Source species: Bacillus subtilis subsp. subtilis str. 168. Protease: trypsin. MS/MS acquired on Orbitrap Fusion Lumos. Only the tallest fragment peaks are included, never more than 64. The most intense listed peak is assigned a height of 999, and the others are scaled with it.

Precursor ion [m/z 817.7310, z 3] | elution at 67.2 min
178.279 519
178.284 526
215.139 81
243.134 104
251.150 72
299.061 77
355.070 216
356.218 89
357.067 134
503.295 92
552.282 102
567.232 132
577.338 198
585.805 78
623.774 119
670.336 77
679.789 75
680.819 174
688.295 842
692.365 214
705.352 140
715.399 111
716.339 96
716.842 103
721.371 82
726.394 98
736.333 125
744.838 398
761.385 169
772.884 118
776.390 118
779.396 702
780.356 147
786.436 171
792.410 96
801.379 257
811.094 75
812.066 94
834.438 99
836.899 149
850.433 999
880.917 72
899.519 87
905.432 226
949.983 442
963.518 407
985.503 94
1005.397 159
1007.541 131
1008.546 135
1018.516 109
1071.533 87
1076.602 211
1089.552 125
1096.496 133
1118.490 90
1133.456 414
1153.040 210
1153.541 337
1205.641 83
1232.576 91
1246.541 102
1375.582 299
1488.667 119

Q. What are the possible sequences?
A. LYHMSEDEQLELLASDGM[+15.9949]LIK
How sure: high
Alternatives: none

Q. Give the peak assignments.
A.
y8: 850.433
b11++: 688.295
y7: 779.396
b9: 1133.456
y9: 963.518
b12++: 744.838
b20++ isotope: 1153.541
b11: 1375.582
b13++: 801.379
y6: 692.365
y10: 1076.602
b20++: 1153.040
y5: 577.338
y8-CH4SO: 786.436
y7-H2O: 761.385
b8: 1005.397
b14++: 836.899
b19++: 1096.496
b9++: 567.232
b12: 1488.667
b10++: 623.774
y7-CH4SO: 715.399
int(LE): 243.134
b10: 1246.541
y4-NH3: 503.295
int(LEL): 356.218
y9-CH4SO: 899.519
y11: 1205.641
int(LE-CO): 215.139

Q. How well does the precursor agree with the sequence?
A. The calculated m/z comes out at 817.7309, for an error of +0.1 ppm.

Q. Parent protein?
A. Uncharacterized protein YusI (yusI, O32175), residues 74 to 94.

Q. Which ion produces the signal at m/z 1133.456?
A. Peak m/z 1133.456 -> b9: the first 9 residues (LYHMSEDEQ), charge 1+.

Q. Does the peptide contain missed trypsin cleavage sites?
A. There are none.